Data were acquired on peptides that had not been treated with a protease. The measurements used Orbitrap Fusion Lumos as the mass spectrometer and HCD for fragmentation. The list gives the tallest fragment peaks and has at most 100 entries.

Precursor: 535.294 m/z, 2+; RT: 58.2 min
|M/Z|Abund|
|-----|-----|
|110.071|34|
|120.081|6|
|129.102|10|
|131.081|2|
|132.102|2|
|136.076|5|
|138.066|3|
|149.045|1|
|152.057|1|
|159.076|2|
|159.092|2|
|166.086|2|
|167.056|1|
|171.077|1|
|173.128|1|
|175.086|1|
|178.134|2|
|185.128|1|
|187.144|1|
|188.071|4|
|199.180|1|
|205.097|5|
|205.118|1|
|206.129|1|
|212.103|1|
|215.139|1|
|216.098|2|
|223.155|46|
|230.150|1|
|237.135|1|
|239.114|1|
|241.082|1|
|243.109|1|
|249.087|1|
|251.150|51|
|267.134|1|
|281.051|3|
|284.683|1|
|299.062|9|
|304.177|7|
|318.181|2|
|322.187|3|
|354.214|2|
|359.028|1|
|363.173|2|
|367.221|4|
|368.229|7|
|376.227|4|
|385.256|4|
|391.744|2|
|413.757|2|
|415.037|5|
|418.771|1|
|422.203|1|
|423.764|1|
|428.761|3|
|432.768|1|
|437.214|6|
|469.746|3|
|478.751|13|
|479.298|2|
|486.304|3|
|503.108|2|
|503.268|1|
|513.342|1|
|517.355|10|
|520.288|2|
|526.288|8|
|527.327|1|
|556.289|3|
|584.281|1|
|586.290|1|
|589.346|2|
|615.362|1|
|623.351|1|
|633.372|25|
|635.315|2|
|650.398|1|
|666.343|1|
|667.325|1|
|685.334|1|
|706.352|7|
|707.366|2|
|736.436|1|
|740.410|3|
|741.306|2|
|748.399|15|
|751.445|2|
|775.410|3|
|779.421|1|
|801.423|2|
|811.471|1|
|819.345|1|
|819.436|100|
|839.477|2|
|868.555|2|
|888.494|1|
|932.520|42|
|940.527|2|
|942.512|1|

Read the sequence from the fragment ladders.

The precursor has m/z 535.294 and charge 2+, which gives a neutral mass of 1068.573 Da.

y series from the C-terminal end, starting value H2O + H+ (19.018):
y1 132.102: +113.084 = L/I
y3 385.256: +253.154 = tentatively P + R, order unknown
y4 486.304: +101.048 = T
y5 633.372: +147.068 = F
y6 748.399: +115.027 = D
y7 819.436: +71.037 = A
y8 932.520: +113.084 = L/I
Spacing between the final y ion and MH+: 137.06 = H

Start at 1.007 (a proton) and follow the b series from the N-terminus:
b2 251.150: +250.143 = tentatively H + L/I, order unknown
b3 322.187: +71.037 = A
b4 437.214: +115.027 = D
b5 584.281: +147.067 = F
b6 685.334: +101.053 = T
From the last b ion to the whole peptide (MH+ - H2O): 366.24 = an unread stretch

Together the steps give HLADFT<253.154>L, with each open stretch written as its mass. Leu and Ile weigh the same, so both are written L.

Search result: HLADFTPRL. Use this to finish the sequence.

PR accounts for the 253.154 gap (calc. 253.154).
Calculated mass 1068.572 Da; observed 1068.573 Da.

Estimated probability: 99%
Annotation: 110.071 is imm H, 120.081 is imm F, 132.102 is y1, 185.128 is internal LA, 223.155 is a2, 251.150 is b2, 304.177 is b3-H2O, 322.187 is b3, 368.229 is y3-NH3, 385.256 is y3, 437.214 is b4, 469.746 is b8++, 486.304 is y4, 526.288 is precursor-H2O++, 584.281 is b5, 615.362 is y5-H2O, 633.372 is y5, 667.325 is b6-H2O, 685.334 is b6, 748.399 is y6, 801.423 is y7-H2O, 819.436 is y7, 932.520 is y8
Probably mixed in: KTVAIHTLW (2+, m/z 534.81): 205.097 is y1, 230.150 is b2, 318.181 is y2, 513.342 is b5, 556.289 is y4, 650.398 is b6, 740.410 is y6, 751.445 is b7, 839.477 is y7, 940.527 is y8